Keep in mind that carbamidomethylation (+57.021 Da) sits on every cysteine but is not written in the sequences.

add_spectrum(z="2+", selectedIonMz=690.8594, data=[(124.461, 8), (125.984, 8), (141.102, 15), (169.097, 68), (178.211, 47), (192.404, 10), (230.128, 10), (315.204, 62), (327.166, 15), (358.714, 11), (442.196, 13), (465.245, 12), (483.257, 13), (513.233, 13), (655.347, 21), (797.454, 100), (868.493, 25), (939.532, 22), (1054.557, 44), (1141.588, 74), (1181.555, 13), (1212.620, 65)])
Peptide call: APASN[Deamidated]AAPAATAAPAK (confidence 0.99)
Modified residues: deamidation on N5; Calculated monoisotopic mass: 1379.7045 Da; Precursor mass error: -0.2 ppm; From protein: Probable elongation factor 1-delta isoform X1 (LOC113496314, A0A7E5VSF0); Location: 122-137; Protein's organism: Trichoplusia ni; Observed mass: 1379.704 Da; Residues whose order the peaks leave open: P8-A13, P14-K16
Fragment annotation: 315.204 -> y3, 797.454 -> y9, 868.493 -> y10, 939.532 -> y11, 1054.557 -> y12, 1141.588 -> y13, 1212.620 -> y14, 655.347 -> y15(2+), 169.097 -> b2, 327.166 -> b4, 442.196 -> b5, 513.233 -> b6, 141.102 -> a2, 483.257 -> PAATAA internal

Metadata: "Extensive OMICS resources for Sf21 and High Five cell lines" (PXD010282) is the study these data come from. Species listed for the study: Spodoptera frugiperda and Trichoplusia ni. Recorded for this sample: strain: High Five; material: cells; extract: tryptic peptides, high pH reversed-phase prefractionated; method: MaxQuant Andromeda peak list, HCD FTMS. Protease used: trypsin. Multiply charged fragments may be listed at their singly charged m/z, since the data were charge-deconvoluted.